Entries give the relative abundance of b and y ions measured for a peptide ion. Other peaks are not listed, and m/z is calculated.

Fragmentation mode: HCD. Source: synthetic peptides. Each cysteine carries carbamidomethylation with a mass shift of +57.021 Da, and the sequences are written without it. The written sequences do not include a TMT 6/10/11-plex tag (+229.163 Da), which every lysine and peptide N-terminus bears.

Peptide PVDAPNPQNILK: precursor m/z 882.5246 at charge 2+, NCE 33
376.276 → 35 (y_1) / 426.291 → 11 (b_2) / 489.360 → 19 (y_2) / 541.318 → 100 (b_3) / 602.444 → 4 (y_3) / 612.355 → 36 (b_4) /
716.487 → 8 (y_4) / 823.451 → 20 (b_6) / 941.598 → 33 (y_6) / 1152.694 → 34 (y_8) / 1162.605 → 8 (b_9) / 1223.731 → 34 (y_9) /
1275.689 → 8 (b_10) / 1338.758 → 8 (y_10) / 1388.774 → 4 (b_11)

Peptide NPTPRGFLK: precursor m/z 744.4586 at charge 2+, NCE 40
344.213 → 100 (b_1) / 376.276 → 58 (y_1) / 441.266 → 11 (b_2) / 473.805 → 9 (y_6^2) / 489.360 → 15 (y_2) / 542.314 → 39 (b_3) /
572.856 → 18 (y_8^2) / 636.428 → 8 (y_3) / 693.450 → 33 (y_4) / 795.467 → 9 (b_5) / 946.604 → 14 (y_6) / 999.557 → 4 (b_7) /
1112.641 → 11 (b_8) / 1144.704 → 34 (y_8)

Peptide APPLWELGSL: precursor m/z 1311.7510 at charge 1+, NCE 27
301.207 → 13 (b_1) / 398.260 → 5 (b_2) / 608.397 → 13 (b_4) / 704.361 → 1 (y_6) / 794.476 → 12 (b_5) / 914.498 → 2 (y_8) /
923.519 → 19 (b_6) / 1011.551 → 100 (y_9) / 1036.603 → 16 (b_7) / 1093.624 → 7 (b_8) / 1180.656 → 7 (b_9)